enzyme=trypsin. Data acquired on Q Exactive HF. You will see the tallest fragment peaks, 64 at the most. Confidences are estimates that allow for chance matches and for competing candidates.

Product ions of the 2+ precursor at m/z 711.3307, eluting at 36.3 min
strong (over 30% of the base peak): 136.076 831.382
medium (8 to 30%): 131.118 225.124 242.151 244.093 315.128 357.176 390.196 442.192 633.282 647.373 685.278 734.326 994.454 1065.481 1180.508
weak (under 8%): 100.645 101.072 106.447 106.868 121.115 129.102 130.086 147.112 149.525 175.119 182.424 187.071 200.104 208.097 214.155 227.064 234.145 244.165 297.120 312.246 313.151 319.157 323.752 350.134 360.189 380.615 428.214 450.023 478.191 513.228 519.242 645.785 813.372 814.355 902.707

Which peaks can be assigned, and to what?
147.112,y1
319.157,y3
390.196,y4
519.242,y5
633.282,y6
734.326,y7
831.382,y8
994.454,y9
1065.481,y10
1180.508,y11
242.151,b2
357.176,b3
428.214,b4
129.102,y1-H2O
130.086,y1-NH3
813.372,y8-H2O
814.355,y8-NH3
645.785,y12-H2O++
225.124,b2-NH3
214.155,a2
187.071,int. DA
244.093,int. QD
313.151,int. PTN
315.128,int. QDA
350.134,int. DAY
442.192,int. PTNE
478.191,int. QDAY
513.228,int. PTNEA
101.072,imm. Q
136.076,imm. Y

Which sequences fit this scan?
IQDAYPTNEAGDK
P(correct): 99%
Next best: none in contention